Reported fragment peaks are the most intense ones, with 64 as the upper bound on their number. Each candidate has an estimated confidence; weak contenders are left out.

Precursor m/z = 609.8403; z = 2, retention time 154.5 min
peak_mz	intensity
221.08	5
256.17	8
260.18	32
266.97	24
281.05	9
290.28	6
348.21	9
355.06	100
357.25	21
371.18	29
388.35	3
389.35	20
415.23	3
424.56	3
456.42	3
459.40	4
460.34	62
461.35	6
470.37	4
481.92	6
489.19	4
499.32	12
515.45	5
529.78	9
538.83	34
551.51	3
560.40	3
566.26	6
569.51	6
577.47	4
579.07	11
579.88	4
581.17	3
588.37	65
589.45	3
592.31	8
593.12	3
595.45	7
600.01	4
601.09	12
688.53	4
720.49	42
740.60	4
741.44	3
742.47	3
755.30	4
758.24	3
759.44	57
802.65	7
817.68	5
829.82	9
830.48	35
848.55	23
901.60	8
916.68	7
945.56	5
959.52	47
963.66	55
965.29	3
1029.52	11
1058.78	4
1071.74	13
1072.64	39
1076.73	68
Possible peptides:
- [Carbamyl]-VLDQLFAELK (confidence 90%)
Precursor error: +0.4 ppm; Explained intensity: 58%; Cleavages seen: 8 of 9; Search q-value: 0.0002; Taxon: Bacillus subtilis; Observed mass: 1217.666 Da; Order taken from the database: L5-F6
Interpreted peaks:
* 256.17 = b2
* 260.18 = y2
* 371.18 = b3
* 389.35 = y3
* 460.34 = y4
* 461.35 = y4 isotope
* 499.32 = b4
* 538.83 = y9++
* 595.45 = b5-NH3
* 601.09 = parent-H2O++
* 720.49 = y6
* 759.44 = b6
* 830.48 = b7
* 848.55 = y7
* 945.56 = y8-H2O
* 959.52 = b8
* 963.66 = y8
* 1072.64 = b9
* 1076.73 = y9

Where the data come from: Species sampled: Bacillus subtilis subsp. subtilis str. 168. Conditions of this sample: strain: 168 trp+; material: cells; extract: Lys-C digest; method: LTQ Orbitrap Elite, CID. MS/MS fragmentation: CID. The fragment scans are low resolution (about ±0.5 m/z).